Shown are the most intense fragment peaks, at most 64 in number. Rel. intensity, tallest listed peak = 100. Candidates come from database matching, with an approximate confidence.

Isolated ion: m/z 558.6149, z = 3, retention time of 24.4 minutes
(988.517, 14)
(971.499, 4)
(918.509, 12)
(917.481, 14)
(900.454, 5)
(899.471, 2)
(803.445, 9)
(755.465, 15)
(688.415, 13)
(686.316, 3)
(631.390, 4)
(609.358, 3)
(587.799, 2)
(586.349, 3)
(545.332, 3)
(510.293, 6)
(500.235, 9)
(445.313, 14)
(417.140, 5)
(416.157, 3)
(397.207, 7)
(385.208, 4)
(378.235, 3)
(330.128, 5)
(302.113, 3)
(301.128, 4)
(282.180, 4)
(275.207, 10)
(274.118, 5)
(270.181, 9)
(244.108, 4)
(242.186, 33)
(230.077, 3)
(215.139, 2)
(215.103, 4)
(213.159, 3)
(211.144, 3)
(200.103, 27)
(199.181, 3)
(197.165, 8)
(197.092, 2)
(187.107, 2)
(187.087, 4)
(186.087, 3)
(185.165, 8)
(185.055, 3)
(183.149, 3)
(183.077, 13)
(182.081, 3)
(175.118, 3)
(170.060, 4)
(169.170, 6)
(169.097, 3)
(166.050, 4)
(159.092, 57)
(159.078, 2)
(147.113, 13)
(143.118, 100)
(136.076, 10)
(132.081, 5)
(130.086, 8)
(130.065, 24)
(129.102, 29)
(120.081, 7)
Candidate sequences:
* (cam)-IVDDWANDGWGLKK 70%
Measured neutral mass: 1672.823 Da
Fragment matches:
(988.517, 14) <y9+>
(971.499, 4) <y9-NH3+>
(918.509, 12) <unknown>
(917.481, 14) <y8+>
(900.454, 5) <y8-NH3+>
(899.471, 2) <y8-H2O+>
(803.445, 9) <y7+>
(755.465, 15) <unknown>
(688.415, 13) <y6+>
(686.316, 3) <b5+>
(631.390, 4) <y5+>
(609.358, 3) <unknown>
(587.799, 2) <y10++>
(586.349, 3) <unknown>
(545.332, 3) <unknown>
(510.293, 6) <unknown>
(500.235, 9) <b4+>
(445.313, 14) <y4+>
(417.140, 5) <int. DDW>
(416.157, 3) <int. DGWG>
(397.207, 7) <unknown>
(385.208, 4) <b3+>
(378.235, 3) <unknown>
(330.128, 5) <int. VDD>
(302.113, 3) <int. DW>
(301.128, 4) <int. GWG>
(282.180, 4) <unknown>
(275.207, 10) <y2+>
(274.118, 5) <int. DW-CO>
(270.181, 9) <b2+>
(244.108, 4) <int. GW>
(242.186, 33) <a2+>
(230.077, 3) <int. ND>
(215.139, 2) <unknown>
(215.103, 4) <int. VD>
(213.159, 3) <unknown>
(211.144, 3) <unknown>
(200.103, 27) <unknown>
(199.181, 3) <unknown>
(197.165, 8) <unknown>
(197.092, 2) <unknown>
(187.107, 2) <int. VD-CO>
(187.087, 4) <unknown>
(186.087, 3) <int. AN>
(185.165, 8) <unknown>
(185.055, 3) <unknown>
(183.149, 3) <unknown>
(183.077, 13) <unknown>
(182.081, 3) <unknown>
(175.118, 3) <unknown>
(170.060, 4) <unknown>
(169.170, 6) <unknown>
(169.097, 3) <unknown>
(166.050, 4) <unknown>
(159.092, 57) <Imm-W>
(159.078, 2) <unknown>
(147.113, 13) <y1+>
(143.118, 100) <a1+>
(136.076, 10) <unknown>
(132.081, 5) <unknown>
(130.086, 8) <y1-NH3+>
(130.065, 24) <unknown>
(129.102, 29) <y1-H2O+>
(120.081, 7) <unknown>

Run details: This sample is of Homo sapiens origin. Sample conditions: run type: fraction series; strain: 143B osteosarcoma-derived cybrid; genotype: lacking mitochondrial MT-CO1 (Cox1); extract: blue-native gel slice, in-gel tryptic digest; fraction: 30. Protease for the digest: trypsin. Data were collected with HCD fragmentation on Q Exactive.